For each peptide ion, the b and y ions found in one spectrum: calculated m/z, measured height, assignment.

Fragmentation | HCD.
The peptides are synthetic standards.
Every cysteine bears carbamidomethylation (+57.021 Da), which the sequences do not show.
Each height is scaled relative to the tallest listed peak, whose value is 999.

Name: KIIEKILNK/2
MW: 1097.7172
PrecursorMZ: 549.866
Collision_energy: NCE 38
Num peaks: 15
147.1128 389 y1
242.1863 277 b2
261.1557 630 y2
355.2704 277 b3
374.2398 593 y3
429.2764 41 y7 2+
484.3130 999 b4
487.3239 380 y4
612.4079 129 b5
615.4188 362 y5
725.4920 128 b6
744.4614 365 y6
838.5760 71 b7
857.5455 889 y7
970.6295 287 y8

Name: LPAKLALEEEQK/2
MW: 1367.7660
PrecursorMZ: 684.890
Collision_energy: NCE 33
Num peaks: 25
147.1128 226 y1
211.1441 380 b2
275.1714 255 y2
282.1812 199 b3
404.2140 115 y3
410.2762 445 b4
483.2870 20 b9 2+
523.3602 232 b5
533.2566 223 y4
544.3033 236 y9 2+
579.8219 111 y10 2+
594.3973 288 b6
628.3483 876 y11 2+
662.2991 279 y5
707.4814 106 b7
775.3832 416 y6
836.5240 108 b8
846.4203 999 y7
959.5044 975 y8
965.5666 90 b9
1087.5994 365 y9
1094.6093 140 b10
1158.6365 483 y10
1222.6677 47 b11
1255.6892 127 y11

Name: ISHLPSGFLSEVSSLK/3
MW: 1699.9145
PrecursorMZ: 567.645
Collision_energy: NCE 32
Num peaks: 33
147.1128 63 y1
201.1234 50 b2
260.1969 58 y2
267.1683 4 y5 2+
318.1792 7 b6 2+
338.1823 233 b3
346.6899 9 b7 2+
347.2289 93 y3
375.2056 28 y7 2+
420.2242 66 b8 2+
431.7477 17 y8 2+
434.2609 229 y4
451.2664 248 b4
476.7662 15 b9 2+
520.2822 14 b10 2+
533.3293 336 y5
548.3191 6 b5
577.3086 4 y11 2+
625.8350 8 y12 2+
635.3511 21 b6
662.3719 250 y6
692.3726 170 b7
749.4039 999 y7
794.4225 10 y15 2+
839.4410 521 b8
862.4880 188 y8
952.5251 47 b9
1009.5565 7 y9
1039.5571 7 b10
1066.5779 12 y10
1153.6100 7 y11
1168.5997 13 b11
1250.6627 6 y12

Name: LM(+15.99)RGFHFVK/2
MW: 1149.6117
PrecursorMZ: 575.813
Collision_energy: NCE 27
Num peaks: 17
147.1128 256 y1
246.1812 295 y2
261.1267 48 b2
379.6920 326 b6 2+
393.2496 178 y3
417.2278 20 b3
453.2262 999 b7 2+
474.2493 14 b4
502.7604 673 b8 2+
519.2711 43 y8 2+
530.3085 127 y4
621.3177 42 b5
734.3984 22 y6
758.3766 230 b6
905.4451 188 b7
1004.5135 188 b8
1037.5349 13 y8

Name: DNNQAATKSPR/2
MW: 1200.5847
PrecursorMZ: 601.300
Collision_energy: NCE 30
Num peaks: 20
175.1190 61 y1
230.0771 335 b2
272.1717 373 y2
344.1201 195 b3
359.2037 762 y3
365.7140 34 y7 2+
429.7432 133 y8 2+
472.1786 219 b4
486.7647 549 y9 2+
487.2987 222 y4
543.2158 204 b5
543.7861 577 y10 2+
588.3464 505 y5
614.2529 51 b6
659.3835 852 y6
715.3005 43 b7
730.4206 999 y7
858.4792 310 y8
930.4276 67 b9
972.5221 136 y9